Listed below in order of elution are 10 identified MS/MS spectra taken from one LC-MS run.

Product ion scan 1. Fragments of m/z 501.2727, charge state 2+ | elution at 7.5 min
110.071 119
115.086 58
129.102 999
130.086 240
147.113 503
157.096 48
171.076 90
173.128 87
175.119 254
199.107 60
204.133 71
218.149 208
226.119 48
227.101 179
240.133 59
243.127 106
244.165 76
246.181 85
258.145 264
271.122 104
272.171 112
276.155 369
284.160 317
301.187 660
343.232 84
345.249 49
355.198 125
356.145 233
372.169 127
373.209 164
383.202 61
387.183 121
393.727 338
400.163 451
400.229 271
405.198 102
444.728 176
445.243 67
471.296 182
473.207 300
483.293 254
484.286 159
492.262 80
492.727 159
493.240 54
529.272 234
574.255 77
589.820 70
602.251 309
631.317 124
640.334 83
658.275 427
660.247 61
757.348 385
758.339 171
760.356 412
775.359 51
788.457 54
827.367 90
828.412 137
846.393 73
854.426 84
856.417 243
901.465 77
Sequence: LKENVENR (confidence 90%)
Annotated peaks:
  175.12 y1
  284.16 b5-NH3^2
  343.23 a3
  372.17 y6-NH3^2
  444.73 y7^2
  492.26 p-H2O^2
  631.32 y5
  760.36 y6

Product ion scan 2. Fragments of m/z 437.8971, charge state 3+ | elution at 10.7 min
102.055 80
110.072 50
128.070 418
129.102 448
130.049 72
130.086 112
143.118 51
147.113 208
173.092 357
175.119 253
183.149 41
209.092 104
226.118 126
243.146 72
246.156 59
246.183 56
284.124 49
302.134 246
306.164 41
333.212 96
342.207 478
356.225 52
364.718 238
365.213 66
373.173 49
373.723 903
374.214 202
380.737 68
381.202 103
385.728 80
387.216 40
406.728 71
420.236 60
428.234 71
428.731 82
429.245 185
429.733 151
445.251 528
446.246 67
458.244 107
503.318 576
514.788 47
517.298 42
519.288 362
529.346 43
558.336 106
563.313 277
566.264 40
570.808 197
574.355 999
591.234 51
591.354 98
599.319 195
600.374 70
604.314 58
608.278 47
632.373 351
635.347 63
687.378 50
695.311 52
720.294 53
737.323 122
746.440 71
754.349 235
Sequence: NGPRAEEIAQAR (confidence 99%)
Annotated peaks:
  102.06 immonium E
  175.12 y1
  246.16 y2
  374.21 y3
  445.25 y4
  558.34 y5
  570.81 y10^2
  599.32 y11^2
  608.28 b6-NH3
  687.38 y6
  737.32 b7-NH3
  754.35 b7

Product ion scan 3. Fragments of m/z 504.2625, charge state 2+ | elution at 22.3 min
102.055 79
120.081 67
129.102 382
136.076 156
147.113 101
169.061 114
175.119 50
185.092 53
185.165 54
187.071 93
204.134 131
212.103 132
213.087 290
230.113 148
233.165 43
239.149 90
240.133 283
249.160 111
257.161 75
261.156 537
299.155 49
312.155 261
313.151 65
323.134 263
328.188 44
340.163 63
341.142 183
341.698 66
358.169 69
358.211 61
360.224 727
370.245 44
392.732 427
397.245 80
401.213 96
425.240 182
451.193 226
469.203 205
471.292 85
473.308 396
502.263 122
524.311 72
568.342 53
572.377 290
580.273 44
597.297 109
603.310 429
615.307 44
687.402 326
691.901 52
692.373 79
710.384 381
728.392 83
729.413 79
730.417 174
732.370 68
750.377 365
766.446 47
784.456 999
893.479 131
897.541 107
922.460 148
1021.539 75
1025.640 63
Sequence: GSLFTTPER (confidence 90%)
Annotated peaks:
  102.06 immonium E
  120.08 immonium F
  175.12 y1
  240.13 b3-H2O
  401.21 y3
  502.26 y4
  603.31 y5
  732.37 y6-H2O
  750.38 y6
Likely interfering peptide: EGATQKIPDVIVGGK, charge 3, m/z 504.62; its peaks: y1 147.11, b2 187.07, y2 204.13, y3 261.16, y4 360.22, y5 473.31, y6 572.38, b6 615.31, y7 687.40, b7 728.39, y8 784.46, y9 897.54, y10 1025.64

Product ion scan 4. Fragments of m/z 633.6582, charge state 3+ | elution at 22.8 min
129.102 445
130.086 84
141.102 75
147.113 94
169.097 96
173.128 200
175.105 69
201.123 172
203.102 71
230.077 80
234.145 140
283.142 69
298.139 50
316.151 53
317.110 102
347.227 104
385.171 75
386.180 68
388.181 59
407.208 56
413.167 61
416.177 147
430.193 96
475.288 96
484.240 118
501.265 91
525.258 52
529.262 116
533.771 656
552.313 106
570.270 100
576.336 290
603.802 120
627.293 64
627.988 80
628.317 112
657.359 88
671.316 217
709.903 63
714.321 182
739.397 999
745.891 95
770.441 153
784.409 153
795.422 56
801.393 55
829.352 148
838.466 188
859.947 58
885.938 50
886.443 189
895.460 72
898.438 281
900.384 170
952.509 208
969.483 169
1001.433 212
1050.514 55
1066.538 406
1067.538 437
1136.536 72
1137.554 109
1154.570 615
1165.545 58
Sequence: KGLADTALKTADSGYMTR (confidence 90%)
Annotated peaks:
  141.10 b3-H2O^2
  169.10 b2-NH3
  407.21 y3
  570.27 y4
  627.29 y5
  627.99 p-NH3^3
  628.32 p-NH3^3 iso1
  657.36 b7
  714.32 y6
  770.44 b8
  829.35 y7
  885.94 y17^2
  900.38 y8
  1001.43 y9

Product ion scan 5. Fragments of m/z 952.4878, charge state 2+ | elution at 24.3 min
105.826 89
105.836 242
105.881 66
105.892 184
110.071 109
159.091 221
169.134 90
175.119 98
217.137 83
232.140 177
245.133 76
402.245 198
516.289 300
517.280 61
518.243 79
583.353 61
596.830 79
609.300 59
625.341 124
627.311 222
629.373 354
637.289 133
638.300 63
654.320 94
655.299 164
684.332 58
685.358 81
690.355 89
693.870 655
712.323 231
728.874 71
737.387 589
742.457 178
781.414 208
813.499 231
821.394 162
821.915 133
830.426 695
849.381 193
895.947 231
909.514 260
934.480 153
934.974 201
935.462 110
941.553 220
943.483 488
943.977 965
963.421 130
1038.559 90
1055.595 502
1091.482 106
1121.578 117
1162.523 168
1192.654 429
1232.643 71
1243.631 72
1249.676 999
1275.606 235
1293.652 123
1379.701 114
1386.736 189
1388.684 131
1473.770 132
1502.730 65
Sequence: LMWSHGHNQAIINGIGR (confidence 99%)
Annotated peaks:
  110.07 immonium H
  159.09 immonium W
  175.12 y1
  217.14 a2
  232.14 y2
  245.13 b2
  402.25 y4
  516.29 y5
  518.24 b4
  596.83 y11^2
  625.34 y12^2
  627.31 a5
  629.37 y6
  637.29 b5-H2O
  638.30 b11^2
  655.30 b5
  684.33 a6
  685.36 y13-NH3^2
  693.87 y13^2
  712.32 b6
  728.87 y14-NH3^2
  737.39 y14^2
  742.46 y7
  813.50 y8
  821.92 y15-NH3^2
  830.43 y15^2
  849.38 b7
  895.95 y16^2
  941.55 y9
  943.48 p-H2O^2
  943.98 p-NH3^2
  963.42 b8
  1038.56 y10-NH3
  1055.60 y10
  1091.48 b9
  1162.52 b10
  1192.65 y11
  1232.64 y12-NH3
  1249.68 y12
  1275.61 b11
  1386.74 y13
  1388.68 b12
  1473.77 y14
  1502.73 b13

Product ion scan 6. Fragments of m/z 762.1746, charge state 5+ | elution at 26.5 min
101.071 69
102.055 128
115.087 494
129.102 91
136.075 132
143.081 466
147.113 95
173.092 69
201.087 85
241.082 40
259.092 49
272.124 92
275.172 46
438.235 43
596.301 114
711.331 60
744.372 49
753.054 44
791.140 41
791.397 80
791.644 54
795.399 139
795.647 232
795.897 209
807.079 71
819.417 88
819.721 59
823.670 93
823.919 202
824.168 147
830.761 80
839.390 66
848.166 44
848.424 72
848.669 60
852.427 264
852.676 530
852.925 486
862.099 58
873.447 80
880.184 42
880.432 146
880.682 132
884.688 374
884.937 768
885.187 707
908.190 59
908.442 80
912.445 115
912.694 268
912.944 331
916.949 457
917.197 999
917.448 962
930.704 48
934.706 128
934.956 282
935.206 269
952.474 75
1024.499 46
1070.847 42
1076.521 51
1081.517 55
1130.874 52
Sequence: AAEEDIERFQQAYLQQKRQQHQEIQDSAYQK (confidence 90%)
Annotated peaks:
  101.07 immonium Q
  102.06 immonium E
  115.09 a2
  129.10 y1-H2O
  136.08 immonium Y
  143.08 b2
  147.11 y1
  272.12 b3
  275.17 y2
  438.24 y3
  596.30 y5
  711.33 y6
  807.08 y19^3
  830.76 y20^3
  839.39 y7
  873.45 y21^3
  952.47 y8
  1081.52 y9

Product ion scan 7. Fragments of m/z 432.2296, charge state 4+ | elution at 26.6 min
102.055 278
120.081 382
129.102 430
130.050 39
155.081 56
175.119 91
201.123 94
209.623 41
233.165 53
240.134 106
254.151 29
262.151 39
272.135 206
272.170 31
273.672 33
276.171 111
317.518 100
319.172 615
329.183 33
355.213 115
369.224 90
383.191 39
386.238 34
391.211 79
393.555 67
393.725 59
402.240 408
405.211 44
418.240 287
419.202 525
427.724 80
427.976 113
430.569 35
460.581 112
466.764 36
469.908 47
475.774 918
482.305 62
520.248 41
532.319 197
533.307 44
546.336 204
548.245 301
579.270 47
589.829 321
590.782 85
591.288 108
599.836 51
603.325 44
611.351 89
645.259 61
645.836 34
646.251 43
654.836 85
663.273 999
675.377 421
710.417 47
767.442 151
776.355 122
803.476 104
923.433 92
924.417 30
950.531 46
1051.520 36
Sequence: RDFEDIFKEKVGSR (confidence 99%)
Annotated peaks:
  102.06 immonium E
  120.08 immonium F
  175.12 y1
  209.62 y4^2
  262.15 y2
  272.14 b2
  273.67 y5^2
  276.17 internal FK
  317.52 y8^3
  319.17 y3
  329.18 y6-H2O^2
  355.21 y9^3
  386.24 internal KEK
  391.21 a3
  393.56 y10^3
  393.73 y7-NH3^2
  402.24 y7^2
  405.21 internal FKE
  418.24 y4
  419.20 b3
  427.72 p-H2O^4
  427.98 p-NH3^4
  466.76 y8-H2O^2
  469.91 b11^3
  475.77 y8^2
  520.25 a4
  532.32 y9^2
  533.31 internal FKEK
  546.34 y5
  548.25 b4
  589.83 y10^2
  590.78 b9^2
  591.29 b9^2 iso1
  645.26 b5-H2O
  646.25 b5-NH3
  654.84 b10^2
  663.27 b5
  675.38 y6
  776.36 b6
  803.48 y7
  923.43 b7
  950.53 y8
  1051.52 b8

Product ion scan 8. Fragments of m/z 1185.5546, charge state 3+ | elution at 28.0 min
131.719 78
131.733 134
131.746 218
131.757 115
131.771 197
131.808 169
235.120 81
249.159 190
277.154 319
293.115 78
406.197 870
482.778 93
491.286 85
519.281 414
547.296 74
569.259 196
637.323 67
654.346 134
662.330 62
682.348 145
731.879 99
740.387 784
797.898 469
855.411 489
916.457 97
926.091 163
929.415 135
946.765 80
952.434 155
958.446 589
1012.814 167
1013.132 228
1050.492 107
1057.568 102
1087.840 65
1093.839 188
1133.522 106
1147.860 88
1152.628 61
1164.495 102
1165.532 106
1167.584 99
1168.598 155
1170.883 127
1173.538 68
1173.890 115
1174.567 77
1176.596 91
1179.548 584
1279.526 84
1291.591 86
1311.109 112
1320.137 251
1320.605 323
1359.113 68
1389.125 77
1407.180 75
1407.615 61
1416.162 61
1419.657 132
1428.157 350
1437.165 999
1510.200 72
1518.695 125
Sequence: IYELYPHGSTSFATYDDDGVTEEYRTGRGVR (confidence 90%)
Annotated peaks:
  235.12 internal PH
  249.16 a2
  277.15 b2
  293.12 internal YE
  406.20 b3
  482.78 y8^2
  491.29 a4
  519.28 b4
  547.30 y9^2
  569.26 internal YELY
  654.35 a5
  682.35 b5
  731.88 y13-NH3^2
  740.39 y13^2
  797.90 y14^2
  855.41 y15^2
  916.46 b7
  1050.49 y28^3
  1147.86 y30^3
  1179.55 p-H2O^3
  1291.59 y23^2
  1311.11 y24-H2O^2
  1428.16 y26-H2O^2
  1437.17 y26^2
  1518.70 y27^2

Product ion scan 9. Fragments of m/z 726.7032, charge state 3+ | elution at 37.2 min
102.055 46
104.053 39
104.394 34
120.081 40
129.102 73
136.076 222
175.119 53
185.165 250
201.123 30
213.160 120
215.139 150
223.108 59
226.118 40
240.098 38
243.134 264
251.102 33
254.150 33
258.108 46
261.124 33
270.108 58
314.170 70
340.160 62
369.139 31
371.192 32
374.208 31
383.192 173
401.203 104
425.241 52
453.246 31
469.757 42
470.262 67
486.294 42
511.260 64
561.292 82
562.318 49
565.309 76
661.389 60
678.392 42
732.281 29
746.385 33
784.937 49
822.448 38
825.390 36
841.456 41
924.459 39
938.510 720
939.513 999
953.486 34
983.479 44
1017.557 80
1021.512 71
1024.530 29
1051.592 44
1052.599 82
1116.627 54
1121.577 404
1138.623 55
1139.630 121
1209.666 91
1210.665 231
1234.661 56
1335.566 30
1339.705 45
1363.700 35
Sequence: LVECIEQELPAMEQYVKR (confidence 99%)
Annotated peaks:
  102.06 immonium E
  104.05 immonium M
  136.08 immonium Y
  175.12 y1
  185.17 a2
  213.16 b2
  371.19 internal IEQ
  561.29 y9^2
  746.39 y12^2
  822.45 y6
  953.49 y7
  983.48 y16^2
  1024.53 y8
  1121.58 y9
  1234.66 y10
  1363.70 y11
Likely interfering peptide: IEASLPYIYGIGR, charge 2, m/z 726.40; its peaks: b2 243.13, b3 314.17, b4 401.20, y5 565.31, y6 678.39, y7 841.46, y8 938.51, y9 1051.59, y10 1138.62, y11 1209.67

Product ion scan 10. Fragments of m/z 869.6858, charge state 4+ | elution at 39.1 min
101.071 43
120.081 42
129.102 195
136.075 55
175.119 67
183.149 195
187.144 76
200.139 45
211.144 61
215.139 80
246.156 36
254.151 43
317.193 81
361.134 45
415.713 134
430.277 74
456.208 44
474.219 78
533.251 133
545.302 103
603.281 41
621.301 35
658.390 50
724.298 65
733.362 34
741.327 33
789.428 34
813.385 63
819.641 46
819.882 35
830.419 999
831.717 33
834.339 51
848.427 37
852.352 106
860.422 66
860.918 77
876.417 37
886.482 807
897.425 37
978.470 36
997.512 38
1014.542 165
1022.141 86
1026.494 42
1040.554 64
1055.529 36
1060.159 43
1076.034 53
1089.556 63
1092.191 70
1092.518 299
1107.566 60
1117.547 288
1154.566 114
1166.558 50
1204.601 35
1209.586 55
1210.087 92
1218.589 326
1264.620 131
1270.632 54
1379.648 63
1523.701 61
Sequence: ETSLSPEHLIYPVFVHEGTGNQPIPSLPGCTR (confidence 90%)
Annotated peaks:
  101.07 immonium Q
  120.08 immonium F
  136.08 immonium Y
  175.12 y1
  415.71 y8^2
  533.25 y5
  733.36 y7
  813.39 y8-NH3
  830.42 y8
  1040.55 y10
  1089.56 b10-H2O
  1107.57 b10
  1154.57 b21^2
  1209.59 b22-H2O^2
  1210.09 b22-NH3^2
  1218.59 b22^2
  1270.63 b11

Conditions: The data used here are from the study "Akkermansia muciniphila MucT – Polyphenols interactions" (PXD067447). The material is from Akkermansia muciniphila ATCC BAA-835. The digesting enzyme was trypsin. The mass spectrometer used was Orbitrap Exploris 480, with HCD as the fragmentation method.